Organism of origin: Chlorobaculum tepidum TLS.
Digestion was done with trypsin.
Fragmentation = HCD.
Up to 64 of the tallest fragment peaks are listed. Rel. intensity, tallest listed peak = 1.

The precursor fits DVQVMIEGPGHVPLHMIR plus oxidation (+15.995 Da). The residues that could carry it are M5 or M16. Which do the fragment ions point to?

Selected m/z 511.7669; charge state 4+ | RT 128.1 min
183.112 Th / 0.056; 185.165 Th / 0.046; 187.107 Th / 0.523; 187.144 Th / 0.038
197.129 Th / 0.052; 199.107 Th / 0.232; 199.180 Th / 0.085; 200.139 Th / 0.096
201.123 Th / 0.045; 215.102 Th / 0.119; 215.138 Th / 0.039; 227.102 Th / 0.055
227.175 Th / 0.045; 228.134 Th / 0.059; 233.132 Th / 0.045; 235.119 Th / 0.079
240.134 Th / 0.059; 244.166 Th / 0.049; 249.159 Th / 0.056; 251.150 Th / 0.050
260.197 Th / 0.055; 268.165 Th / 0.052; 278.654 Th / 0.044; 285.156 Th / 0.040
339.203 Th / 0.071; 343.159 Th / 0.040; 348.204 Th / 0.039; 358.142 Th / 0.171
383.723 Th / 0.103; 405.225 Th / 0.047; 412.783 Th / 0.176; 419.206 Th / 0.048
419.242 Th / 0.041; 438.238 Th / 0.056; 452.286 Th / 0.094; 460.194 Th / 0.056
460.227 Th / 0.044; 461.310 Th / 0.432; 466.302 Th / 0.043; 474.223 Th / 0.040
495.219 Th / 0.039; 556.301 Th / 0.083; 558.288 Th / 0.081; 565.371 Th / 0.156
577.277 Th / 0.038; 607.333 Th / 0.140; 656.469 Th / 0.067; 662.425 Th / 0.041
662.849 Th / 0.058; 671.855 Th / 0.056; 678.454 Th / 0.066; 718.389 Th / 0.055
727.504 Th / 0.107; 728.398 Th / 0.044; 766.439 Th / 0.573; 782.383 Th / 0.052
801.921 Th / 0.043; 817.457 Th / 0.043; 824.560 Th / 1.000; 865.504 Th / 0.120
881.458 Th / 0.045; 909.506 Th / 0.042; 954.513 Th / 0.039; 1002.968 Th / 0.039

The modification resides on M5; written in full, DVQVM[Oxidation]IEGPGHVPLHMIR. y11++ at 607.333, y6 at 766.439 and y7 at 865.504 can be matched with the modification on M5, but not with it on M16.

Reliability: 99%
Assignments: a2 187.107, b2 215.102, y4++ 278.654, b3 343.159, internal PLH 348.204, y6++ 383.723, y11+++ 405.225, y3 419.242, y4 556.301, y11++ 607.333, y12-H2O++ 662.849, y12++ 671.855, y13++ 728.398, y6 766.439, y14++ 801.921, y7 865.504